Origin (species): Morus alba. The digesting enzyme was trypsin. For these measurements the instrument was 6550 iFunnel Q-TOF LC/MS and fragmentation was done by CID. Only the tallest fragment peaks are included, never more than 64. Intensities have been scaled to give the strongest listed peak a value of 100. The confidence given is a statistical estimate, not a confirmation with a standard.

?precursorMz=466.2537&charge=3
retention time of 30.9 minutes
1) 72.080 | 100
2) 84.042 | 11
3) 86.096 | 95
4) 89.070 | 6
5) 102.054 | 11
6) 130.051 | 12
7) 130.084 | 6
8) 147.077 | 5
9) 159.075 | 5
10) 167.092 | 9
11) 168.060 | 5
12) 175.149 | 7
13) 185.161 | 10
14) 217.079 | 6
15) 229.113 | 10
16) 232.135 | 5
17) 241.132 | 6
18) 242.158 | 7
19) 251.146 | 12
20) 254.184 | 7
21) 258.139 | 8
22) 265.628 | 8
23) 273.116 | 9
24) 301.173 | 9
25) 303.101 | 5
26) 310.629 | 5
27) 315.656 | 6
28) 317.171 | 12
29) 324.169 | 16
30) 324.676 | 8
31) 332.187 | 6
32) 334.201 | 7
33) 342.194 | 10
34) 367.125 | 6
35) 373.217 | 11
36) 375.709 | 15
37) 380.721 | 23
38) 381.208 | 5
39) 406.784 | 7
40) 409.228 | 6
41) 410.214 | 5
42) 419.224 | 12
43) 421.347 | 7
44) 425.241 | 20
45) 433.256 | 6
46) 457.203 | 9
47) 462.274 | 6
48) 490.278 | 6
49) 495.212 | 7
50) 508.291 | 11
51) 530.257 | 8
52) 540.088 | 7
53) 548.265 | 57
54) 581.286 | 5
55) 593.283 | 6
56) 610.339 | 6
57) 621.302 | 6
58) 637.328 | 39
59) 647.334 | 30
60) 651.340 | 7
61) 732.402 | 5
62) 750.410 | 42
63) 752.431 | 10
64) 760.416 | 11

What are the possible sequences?
LHGTVELVESGQK
Posterior probability: 99%
Alternative assignments: none

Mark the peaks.
72.080 is Imm-V | 86.096 is Imm-L/I | 548.265 is y5 | 750.410 is b7 | 637.328 is b6 | 647.334 is y6 | 425.241 is b8(2+) | 324.169 is y6(2+) | 375.709 is b7(2+) | 419.224 is y4 | 251.146 is b2 | 508.291 is b5 | 760.416 is y7 | 102.054 is Imm-E | 273.116 is internal SGQ | 265.628 is y5-18(2+) | 530.257 is y5-18 | 130.084 is y1-17 | 332.187 is y3 | 217.079 is internal ES | 490.278 is b5-18 | 315.656 is y6-17(2+) | 732.402 is b7-18 | 159.075 is internal GT

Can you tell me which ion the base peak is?
That peak, m/z 72.080, is Imm-V: the immonium ion of valine.

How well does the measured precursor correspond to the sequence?
The theoretical m/z is 466.2525, which gives an error of +2.5 ppm.

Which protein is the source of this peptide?
DUF642 domain-containing protein (L484_021680, W9S6P4, Morus notabilis), residues 45 to 57.